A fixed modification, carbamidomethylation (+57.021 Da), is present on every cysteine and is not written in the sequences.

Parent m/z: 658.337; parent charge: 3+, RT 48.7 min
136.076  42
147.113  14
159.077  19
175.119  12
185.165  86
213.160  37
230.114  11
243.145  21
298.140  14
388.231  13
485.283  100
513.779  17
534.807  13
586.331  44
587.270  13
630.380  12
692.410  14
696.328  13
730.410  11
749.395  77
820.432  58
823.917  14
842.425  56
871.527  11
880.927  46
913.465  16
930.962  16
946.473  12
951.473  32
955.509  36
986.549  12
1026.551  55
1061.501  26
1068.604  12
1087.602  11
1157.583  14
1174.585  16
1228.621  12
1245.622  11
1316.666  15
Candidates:
1) IVDSLEAAIDHINQYGSK, probable
Modifications: none
Elemental formula: C86H137N23O30
Bonds covered: 8 of 17
Protein: Gamma-glutamyl phosphate reductase 1 (proA1, P54902)
Taxon: Synechocystis sp.
Fragment ions:
* 185.165 = a2
* 880.927 = y16^2+
* 136.076 = imm. Y
* 213.160 = b2
* 1061.501 = y9
* 1174.585 = y10
* 1316.666 = y12
* 147.113 = y1
* 696.328 = y6
* 946.473 = y8
* 1245.622 = y11

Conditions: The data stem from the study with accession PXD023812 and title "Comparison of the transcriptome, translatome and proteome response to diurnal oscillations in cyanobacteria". Derived from Synechocystis sp. PCC 6803 substr. GT-I. Digestion enzyme: trypsin. Fragmentation: HCD; instrument: Q Exactive HF.